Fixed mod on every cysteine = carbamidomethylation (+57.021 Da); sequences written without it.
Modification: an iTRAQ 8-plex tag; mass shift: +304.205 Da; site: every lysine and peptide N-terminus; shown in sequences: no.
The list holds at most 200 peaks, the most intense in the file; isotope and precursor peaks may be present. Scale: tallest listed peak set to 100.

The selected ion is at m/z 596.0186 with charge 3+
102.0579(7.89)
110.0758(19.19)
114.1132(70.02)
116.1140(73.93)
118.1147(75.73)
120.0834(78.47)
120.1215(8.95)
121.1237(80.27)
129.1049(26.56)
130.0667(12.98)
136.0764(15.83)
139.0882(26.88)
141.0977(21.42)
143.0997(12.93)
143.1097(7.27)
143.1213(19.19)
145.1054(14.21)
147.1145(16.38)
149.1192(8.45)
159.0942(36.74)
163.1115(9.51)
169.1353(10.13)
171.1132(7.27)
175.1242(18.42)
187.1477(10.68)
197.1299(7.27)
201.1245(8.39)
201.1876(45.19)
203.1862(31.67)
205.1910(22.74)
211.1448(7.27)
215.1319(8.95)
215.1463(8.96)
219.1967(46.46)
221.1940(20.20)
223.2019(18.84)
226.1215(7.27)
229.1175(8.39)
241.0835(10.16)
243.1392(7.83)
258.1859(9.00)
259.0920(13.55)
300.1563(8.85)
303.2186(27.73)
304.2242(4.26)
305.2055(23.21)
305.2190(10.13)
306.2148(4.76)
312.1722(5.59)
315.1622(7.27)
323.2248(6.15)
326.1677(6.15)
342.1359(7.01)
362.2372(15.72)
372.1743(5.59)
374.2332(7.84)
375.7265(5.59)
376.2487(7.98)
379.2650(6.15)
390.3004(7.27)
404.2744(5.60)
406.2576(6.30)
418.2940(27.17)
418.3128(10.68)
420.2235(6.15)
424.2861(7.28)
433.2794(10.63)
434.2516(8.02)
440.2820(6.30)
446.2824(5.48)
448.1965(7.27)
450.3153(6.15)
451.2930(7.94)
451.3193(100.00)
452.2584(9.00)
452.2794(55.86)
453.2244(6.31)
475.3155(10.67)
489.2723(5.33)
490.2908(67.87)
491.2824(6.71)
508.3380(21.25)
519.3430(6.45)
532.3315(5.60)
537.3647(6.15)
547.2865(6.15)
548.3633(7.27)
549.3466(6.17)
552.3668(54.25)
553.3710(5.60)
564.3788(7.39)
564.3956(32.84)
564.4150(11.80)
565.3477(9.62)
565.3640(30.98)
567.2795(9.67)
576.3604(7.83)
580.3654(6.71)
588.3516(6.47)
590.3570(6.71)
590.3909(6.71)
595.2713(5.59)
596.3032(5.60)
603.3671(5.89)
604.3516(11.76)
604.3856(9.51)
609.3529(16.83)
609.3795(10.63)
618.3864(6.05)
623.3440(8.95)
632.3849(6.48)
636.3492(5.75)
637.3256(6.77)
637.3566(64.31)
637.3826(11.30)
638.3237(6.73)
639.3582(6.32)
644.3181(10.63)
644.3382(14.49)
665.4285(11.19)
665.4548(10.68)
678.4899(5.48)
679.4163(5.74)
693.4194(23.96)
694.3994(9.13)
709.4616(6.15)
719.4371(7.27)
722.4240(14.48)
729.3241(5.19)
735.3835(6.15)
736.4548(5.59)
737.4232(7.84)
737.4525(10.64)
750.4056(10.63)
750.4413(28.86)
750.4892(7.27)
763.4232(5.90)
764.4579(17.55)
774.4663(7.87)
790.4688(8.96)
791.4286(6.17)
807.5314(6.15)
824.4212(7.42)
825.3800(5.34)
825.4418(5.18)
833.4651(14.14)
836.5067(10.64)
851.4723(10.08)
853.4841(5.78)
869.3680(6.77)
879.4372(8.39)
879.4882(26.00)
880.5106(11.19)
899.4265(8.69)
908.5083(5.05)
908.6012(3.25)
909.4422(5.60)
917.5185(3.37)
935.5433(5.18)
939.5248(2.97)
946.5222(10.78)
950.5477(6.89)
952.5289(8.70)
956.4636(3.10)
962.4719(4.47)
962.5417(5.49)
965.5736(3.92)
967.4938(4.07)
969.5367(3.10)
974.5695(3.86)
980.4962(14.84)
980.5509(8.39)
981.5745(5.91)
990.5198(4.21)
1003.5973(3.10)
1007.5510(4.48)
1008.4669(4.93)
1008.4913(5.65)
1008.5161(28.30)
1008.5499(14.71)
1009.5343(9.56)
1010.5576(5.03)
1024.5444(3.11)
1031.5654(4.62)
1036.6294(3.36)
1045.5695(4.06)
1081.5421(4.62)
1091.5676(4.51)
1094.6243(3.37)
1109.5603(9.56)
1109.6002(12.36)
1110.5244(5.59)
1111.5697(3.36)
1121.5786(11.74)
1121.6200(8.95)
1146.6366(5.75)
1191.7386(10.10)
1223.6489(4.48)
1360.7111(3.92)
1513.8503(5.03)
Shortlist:
  GQFIEELITK, probability 99%
Mods: only the fixed ones
Error: -8.8 ppm
Matched intensity: 25%
Protein's organism: Felis catus
Precursor neutral mass: 1785.034 Da
Residues whose order the peaks leave open: none
What each peak is:
114.1132,reporter
116.1140,reporter
118.1147,reporter
120.1215,reporter
362.2372,b1
372.1743,int. IEE
451.3193,y1
490.2908,b2
552.3668,y2
553.3710,y2 isotope
590.3570,prec-NH3+++
637.3566,b3
665.4548,y3
750.4413,b4
879.4882,b5
990.5198,b6-H2O
1008.5161,b6
1036.6294,y6
1121.6200,b7

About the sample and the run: Taxon: Felis catus. Sample details: time: 7 days post-infection. Proteolysis was carried out with trypsin. The instrument was TripleTOF 5600.